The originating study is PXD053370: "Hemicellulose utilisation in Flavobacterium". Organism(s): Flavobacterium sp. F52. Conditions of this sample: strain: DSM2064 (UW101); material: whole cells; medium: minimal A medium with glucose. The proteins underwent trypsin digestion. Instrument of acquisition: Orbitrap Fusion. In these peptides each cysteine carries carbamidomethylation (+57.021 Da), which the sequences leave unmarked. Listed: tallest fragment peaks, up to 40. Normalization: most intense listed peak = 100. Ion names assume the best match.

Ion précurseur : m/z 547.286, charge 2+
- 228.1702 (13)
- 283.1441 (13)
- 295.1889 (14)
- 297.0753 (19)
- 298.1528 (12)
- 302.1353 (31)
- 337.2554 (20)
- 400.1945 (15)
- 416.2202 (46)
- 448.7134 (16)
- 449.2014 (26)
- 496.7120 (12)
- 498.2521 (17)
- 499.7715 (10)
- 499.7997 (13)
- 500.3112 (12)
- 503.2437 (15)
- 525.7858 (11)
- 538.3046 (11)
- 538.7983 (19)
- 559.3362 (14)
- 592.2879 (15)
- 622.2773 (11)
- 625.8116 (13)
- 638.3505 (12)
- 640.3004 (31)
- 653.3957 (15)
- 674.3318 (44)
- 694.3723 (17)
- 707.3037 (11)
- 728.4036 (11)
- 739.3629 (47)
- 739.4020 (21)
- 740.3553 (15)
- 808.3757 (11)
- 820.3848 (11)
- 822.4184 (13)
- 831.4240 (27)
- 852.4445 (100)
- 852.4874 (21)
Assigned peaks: y2-H2O 228.1702, b3 400.1945, y7^2 416.2202, y6 694.3723, y7 831.4240
Candidate sequences:
  VYHYEVGVK (prob. 0.90)
Modified residues: none
Monoisotopic mass: 1092.5604 Da
Explained intensity: 15%
Bonds covered: 2 of 8
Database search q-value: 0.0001
Measured neutral mass: 1092.557 Da
Order not shown by the fragments: V1-Y2, Y4-K9